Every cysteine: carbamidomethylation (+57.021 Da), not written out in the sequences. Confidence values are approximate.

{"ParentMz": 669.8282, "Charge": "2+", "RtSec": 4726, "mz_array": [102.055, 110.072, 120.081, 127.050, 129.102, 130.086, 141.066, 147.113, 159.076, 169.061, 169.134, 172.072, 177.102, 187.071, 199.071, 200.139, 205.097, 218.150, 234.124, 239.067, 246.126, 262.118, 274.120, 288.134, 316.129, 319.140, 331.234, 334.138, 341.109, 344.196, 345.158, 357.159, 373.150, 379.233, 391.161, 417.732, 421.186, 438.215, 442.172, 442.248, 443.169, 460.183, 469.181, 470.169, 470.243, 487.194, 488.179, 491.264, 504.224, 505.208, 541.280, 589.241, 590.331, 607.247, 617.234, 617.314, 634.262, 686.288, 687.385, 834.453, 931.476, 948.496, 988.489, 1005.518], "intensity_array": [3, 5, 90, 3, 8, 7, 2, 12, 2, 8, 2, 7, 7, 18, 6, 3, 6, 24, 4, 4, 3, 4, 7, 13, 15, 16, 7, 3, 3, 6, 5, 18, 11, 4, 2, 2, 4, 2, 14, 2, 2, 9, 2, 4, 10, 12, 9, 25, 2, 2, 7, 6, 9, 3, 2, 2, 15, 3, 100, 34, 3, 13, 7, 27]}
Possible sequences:
- EGFGNFPVCIAK, probability 99%
Modifications: only the fixed ones | Chemical formula: C61H91N15O17S | Monoisotopic mass: 1337.6438 Da | Precursor error: -1.5 ppm | Matched intensity: 86% | Backbone bonds with an ion: 10 of 11 | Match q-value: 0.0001 | Order taken from the database: E1-G2
Fragment annotation: 102.055 a1, 120.081 imm(F), 129.102 y1-H2O, 130.086 y1-NH3, 147.113 y1, 159.076 a2, 169.061 b2-H2O, 172.072 int(GN), 177.102 int(GF-CO), 187.071 b2, 200.139 y2-H2O, 205.097 int(GF), 218.150 y2, 234.124 int(NF-CO), 246.126 int(CI-CO), 262.118 int(NF), 274.120 int(CI), 316.129 b3-H2O, 319.140 int(FGN), 331.234 y3, 334.138 b3, 344.196 y6++, 345.158 int(CIA), 357.159 int(PVC), 373.150 b4-H2O, 391.161 b4, 417.732 y7++, 470.243 int(PVCI), 487.194 b5-H2O, 488.179 b5-NH3, 491.264 y4, 504.224 int(FPVC), 505.208 b5, 541.280 int(PVCIA), 590.331 y5, 634.262 b6-H2O, 687.385 y6, 834.453 y7, 931.476 y8-NH3, 948.496 y8, 988.489 y9-NH3, 1005.518 y9

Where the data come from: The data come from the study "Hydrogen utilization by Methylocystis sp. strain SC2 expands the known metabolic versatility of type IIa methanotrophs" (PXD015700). Species of origin: Methylocystis hydrogenophila. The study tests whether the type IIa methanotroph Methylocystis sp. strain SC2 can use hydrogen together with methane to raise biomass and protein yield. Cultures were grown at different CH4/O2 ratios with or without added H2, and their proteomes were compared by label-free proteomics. Sample conditions: strain: SC2; material: cells. The digest was prepared with trypsin. The mass spectrometer was Q Exactive.